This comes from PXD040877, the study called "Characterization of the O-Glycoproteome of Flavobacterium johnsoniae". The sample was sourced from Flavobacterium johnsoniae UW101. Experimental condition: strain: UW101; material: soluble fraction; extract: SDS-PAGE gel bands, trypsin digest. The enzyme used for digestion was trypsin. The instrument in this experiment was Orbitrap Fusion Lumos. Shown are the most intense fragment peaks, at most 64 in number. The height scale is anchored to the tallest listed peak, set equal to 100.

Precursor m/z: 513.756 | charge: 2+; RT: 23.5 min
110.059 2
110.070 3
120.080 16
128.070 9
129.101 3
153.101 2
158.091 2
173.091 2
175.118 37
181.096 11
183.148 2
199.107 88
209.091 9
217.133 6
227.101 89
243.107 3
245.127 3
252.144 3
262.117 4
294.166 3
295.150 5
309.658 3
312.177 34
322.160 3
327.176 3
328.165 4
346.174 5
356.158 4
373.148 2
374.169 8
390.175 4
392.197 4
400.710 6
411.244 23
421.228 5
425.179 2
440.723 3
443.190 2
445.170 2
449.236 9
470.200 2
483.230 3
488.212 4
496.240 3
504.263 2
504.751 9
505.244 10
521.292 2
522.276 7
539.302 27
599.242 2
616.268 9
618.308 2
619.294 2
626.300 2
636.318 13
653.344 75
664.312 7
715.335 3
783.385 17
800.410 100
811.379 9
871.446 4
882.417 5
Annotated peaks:
* 175.118 = y1 +R
* 312.177 = y2 +H
* 411.244 = y3 +V
* 539.302 = y4 +Q
* 653.344 = y5 +N
* 327.176 = y5^2+
* 800.410 = y6 +F
* 400.710 = y6^2+
* 871.446 = y7 +A
* 227.101 = b2 +(+26)-EA
* 374.169 = b3 +F
* 488.212 = b4 +N
* 616.268 = b5 +Q
* 715.335 = b6 +V
* 158.091 = y1-NH3
* 294.166 = y2-H2O
* 295.150 = y2-NH3
* 521.292 = y4-H2O
* 522.276 = y4-NH3
* 636.318 = y5-NH3
* 783.385 = y6-NH3
* 392.197 = y6-NH3^2+
* 209.091 = b2-H2O
* 356.158 = b3-H2O
* 470.200 = b4-H2O
* 599.242 = b5-NH3
* 128.070 = a1
* 199.107 = a2
* 346.174 = a3
* 504.751 = p-H2O^2+
* 505.244 = p-NH3^2+
* 243.107 = internal-NQ
* 262.117 = internal-FN
* 390.175 = internal-FNQ
* 110.070 = imm H
* 120.080 = imm F
Assignment: (+26)-EAFNQVHR
Match confidence: 80%
Neutral mass: 1025.497 Da